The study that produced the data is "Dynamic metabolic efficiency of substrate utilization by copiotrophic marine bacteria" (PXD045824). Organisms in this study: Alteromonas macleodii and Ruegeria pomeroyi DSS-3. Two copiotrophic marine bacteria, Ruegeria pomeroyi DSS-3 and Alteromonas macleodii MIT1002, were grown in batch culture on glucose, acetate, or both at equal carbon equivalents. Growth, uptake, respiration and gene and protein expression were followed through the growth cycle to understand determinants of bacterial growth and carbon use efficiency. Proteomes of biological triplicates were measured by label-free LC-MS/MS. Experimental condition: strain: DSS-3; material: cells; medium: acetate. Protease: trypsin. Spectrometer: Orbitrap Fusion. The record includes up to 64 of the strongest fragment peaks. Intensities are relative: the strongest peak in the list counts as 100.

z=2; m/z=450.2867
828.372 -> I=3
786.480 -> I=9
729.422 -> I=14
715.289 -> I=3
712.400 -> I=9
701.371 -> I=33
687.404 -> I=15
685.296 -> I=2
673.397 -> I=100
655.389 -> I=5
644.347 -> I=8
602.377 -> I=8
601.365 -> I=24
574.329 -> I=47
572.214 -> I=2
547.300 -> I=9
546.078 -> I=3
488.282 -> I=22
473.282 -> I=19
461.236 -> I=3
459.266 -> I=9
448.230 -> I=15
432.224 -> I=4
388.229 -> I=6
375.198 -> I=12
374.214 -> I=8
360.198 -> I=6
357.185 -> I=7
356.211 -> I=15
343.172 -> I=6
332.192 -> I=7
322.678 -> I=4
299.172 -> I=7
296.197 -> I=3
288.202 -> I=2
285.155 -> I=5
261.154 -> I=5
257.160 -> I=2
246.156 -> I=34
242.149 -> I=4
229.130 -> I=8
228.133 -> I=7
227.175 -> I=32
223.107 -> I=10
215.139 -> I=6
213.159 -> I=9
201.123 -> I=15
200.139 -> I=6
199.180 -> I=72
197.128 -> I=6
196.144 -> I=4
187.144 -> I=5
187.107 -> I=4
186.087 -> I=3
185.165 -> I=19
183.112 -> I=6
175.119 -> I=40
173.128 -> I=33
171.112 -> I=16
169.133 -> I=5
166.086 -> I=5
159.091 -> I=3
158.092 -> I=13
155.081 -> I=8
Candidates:
1. LIVTLNAR - 0.99
PTMs: none
Theoretical neutral mass: 898.5600 Da
Mass error: -1.3 ppm
Explained intensity: 55%
Backbone bonds with an ion: 7 of 7
Order not shown by the fragments: none
Peak assignments:
158.092 y1-NH3+
175.119 y1+
185.165 internal IV-CO
186.087 internal NA
187.144 internal TL-CO
197.128 internal TL-H2O
199.180 a2+
200.139 internal LN-CO
213.159 internal IV
215.139 internal TL
227.175 b2+
228.133 internal LN
229.130 y2-NH3+
246.156 y2+
299.172 internal LNA
343.172 y3-NH3+
360.198 y3+
473.282 y4+
574.329 y5+
655.389 y6-H2O+
673.397 y6+
786.480 y7+
Further peaks fit a co-eluting peptide: SLGPVWSR (2+, m/z 451.25): b2+ 201.123, y3+ 448.230, y4+ 547.300, y5+ 644.347, y6+ 701.371